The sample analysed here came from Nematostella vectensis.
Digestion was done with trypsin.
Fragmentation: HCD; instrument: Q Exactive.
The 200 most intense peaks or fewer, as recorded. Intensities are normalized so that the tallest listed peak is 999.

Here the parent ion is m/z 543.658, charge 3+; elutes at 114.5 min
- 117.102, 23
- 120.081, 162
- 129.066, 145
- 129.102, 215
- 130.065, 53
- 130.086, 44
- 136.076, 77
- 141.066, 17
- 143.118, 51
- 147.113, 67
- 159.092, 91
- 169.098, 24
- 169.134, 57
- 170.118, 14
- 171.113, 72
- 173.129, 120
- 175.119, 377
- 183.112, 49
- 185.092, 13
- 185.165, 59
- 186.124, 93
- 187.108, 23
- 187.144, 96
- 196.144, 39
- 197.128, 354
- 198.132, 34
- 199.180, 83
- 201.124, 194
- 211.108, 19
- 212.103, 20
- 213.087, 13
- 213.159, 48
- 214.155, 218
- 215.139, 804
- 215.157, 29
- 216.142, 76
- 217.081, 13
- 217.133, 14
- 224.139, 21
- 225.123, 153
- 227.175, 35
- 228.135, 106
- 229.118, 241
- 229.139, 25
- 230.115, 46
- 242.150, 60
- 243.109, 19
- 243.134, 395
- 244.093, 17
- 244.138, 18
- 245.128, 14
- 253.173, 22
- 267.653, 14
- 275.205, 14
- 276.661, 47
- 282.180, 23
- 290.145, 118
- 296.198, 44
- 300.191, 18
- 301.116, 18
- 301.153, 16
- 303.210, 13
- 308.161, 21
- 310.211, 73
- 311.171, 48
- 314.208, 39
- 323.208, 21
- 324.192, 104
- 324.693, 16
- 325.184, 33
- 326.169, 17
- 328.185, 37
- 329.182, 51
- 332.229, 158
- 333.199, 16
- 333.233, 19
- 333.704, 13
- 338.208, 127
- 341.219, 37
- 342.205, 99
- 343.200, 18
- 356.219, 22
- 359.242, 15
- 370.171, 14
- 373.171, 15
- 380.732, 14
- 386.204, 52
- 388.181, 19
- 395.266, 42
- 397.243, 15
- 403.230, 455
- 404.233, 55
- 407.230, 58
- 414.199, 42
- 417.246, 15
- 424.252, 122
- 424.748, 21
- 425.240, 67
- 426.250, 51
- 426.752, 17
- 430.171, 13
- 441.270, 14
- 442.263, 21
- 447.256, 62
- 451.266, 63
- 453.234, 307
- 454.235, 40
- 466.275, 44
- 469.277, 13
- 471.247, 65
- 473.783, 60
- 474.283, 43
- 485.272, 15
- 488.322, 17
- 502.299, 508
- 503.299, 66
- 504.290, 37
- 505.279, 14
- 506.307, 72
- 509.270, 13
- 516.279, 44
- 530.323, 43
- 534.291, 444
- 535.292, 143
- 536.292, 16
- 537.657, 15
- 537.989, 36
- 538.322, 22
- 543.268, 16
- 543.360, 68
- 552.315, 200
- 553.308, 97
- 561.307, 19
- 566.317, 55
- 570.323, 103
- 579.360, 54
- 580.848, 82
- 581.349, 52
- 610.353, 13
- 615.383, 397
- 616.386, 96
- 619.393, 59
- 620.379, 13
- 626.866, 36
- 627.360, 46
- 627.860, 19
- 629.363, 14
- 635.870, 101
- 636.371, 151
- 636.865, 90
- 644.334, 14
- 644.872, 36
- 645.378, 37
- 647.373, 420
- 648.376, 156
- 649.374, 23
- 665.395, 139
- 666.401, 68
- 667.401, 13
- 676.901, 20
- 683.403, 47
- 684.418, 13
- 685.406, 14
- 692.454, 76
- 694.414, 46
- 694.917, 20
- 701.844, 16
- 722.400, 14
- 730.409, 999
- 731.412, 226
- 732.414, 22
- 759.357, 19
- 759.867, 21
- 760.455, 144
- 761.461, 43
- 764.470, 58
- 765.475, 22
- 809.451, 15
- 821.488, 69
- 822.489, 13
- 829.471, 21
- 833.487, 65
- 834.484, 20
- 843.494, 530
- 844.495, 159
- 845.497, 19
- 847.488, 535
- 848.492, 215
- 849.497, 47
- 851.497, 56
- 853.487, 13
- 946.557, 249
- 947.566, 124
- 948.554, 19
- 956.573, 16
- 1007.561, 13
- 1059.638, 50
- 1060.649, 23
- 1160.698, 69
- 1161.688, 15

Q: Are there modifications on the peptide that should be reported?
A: No modifications to list.

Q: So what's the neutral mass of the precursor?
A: 1627.952 Da, the result of (m/z minus 1.00728) times 3.

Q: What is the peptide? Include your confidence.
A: QIVQTLVSLLSDGKK
Est. probability: 99%

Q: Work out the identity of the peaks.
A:
* 147.113 = y1
* 275.205 = y2
* 332.229 = y3
* 447.256 = y4
* 534.291 = y5
* 267.653 = y5^2
* 647.373 = y6
* 324.192 = y6^2
* 760.455 = y7
* 380.732 = y7^2
* 847.488 = y8
* 424.252 = y8^2
* 946.557 = y9
* 473.783 = y9^2
* 1059.638 = y10
* 530.323 = y10^2
* 1160.698 = y11
* 580.848 = y11^2
* 644.872 = y12^2
* 694.414 = y13^2
* 242.150 = b2
* 341.219 = b3
* 469.277 = b4
* 570.323 = b5
* 683.403 = b6
* 129.102 = y1-18
* 130.086 = y1-17
* 516.279 = y5-18
* 629.363 = y6-18
* 829.471 = y8-18
* 635.870 = y12-18^2
* 636.371 = y12-17^2
* 685.406 = y13-18^2
* 224.139 = b2-18
* 225.123 = b2-17
* 323.208 = b3-18
* 451.266 = b4-18
* 552.315 = b5-18
* 665.395 = b6-18
* 764.470 = b7-18
* 851.497 = b8-18
* 214.155 = a2
* 537.657 = precursor-18^3
* 537.989 = precursor-17^3
* 282.180 = internal LVS-18
* 296.198 = internal TLV-18
* 300.191 = internal LVS
* 301.153 = internal DGK
* 311.171 = internal VQT-18
* 314.208 = internal TLV
* 325.184 = internal QTL-18
* 329.182 = internal VQT
* 343.200 = internal QTL
* 373.171 = internal LSDG
* 388.181 = internal SDGK
* 442.263 = internal IVQT
* 215.157 = a2+i
* 324.693 = y6^2+i
* 333.233 = y3+i
* 474.283 = y9^2+i
* 535.292 = y5+i
* 536.292 = y5+2i
* 538.322 = precursor-17^3+i
* 581.349 = y11^2+i
* 645.378 = y12^2+i
* 648.376 = y6+i
* 649.374 = y6+2i
* 666.401 = b6-18+i
* 667.401 = b6-18+2i
* 694.917 = y13^2+i
* 761.461 = y7+i
* 765.475 = b7-18+i
* 848.492 = y8+i
* 849.497 = y8+2i
* 947.566 = y9+i
* 1060.649 = y10+i

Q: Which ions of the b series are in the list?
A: b2, b3, b4, b5 and b6.

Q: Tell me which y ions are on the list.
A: y1, y2, y3, y4, y5, y6, y7, y8, y9, y10, y11, y12 and y13.

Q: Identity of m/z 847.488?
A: The ion y8 accounts for m/z 847.488: the last 8 residues (SLLSDGKK), charge 1+.

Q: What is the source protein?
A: Prosaposin (NEMVEDRAFT_v1g248018, A7SXX5), residues 181 to 195.